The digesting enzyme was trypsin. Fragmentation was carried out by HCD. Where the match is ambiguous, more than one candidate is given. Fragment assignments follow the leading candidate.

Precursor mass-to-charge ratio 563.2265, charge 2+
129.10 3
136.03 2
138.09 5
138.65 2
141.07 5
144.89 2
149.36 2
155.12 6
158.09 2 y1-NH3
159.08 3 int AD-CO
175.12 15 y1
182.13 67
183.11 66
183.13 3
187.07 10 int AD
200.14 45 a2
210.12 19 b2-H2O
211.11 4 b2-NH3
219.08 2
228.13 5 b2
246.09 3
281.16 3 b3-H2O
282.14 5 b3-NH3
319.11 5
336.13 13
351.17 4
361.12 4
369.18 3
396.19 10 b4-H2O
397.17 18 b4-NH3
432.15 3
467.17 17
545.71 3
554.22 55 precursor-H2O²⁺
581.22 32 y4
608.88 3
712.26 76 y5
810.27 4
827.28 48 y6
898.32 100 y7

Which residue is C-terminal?
Arginine [R].

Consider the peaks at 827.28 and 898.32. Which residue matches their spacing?
The gap is 71.04, which matches alanine (A), residue mass 71.04.

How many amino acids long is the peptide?
Number of residues: 9.

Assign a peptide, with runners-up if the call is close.
QVADMN[Deamidated]MC[Carbamidomethyl]R
How sure: 99%

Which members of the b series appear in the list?
b2.

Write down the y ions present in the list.
y1, y4, y5, y6 and y7.

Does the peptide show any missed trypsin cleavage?
Missed sites: 0.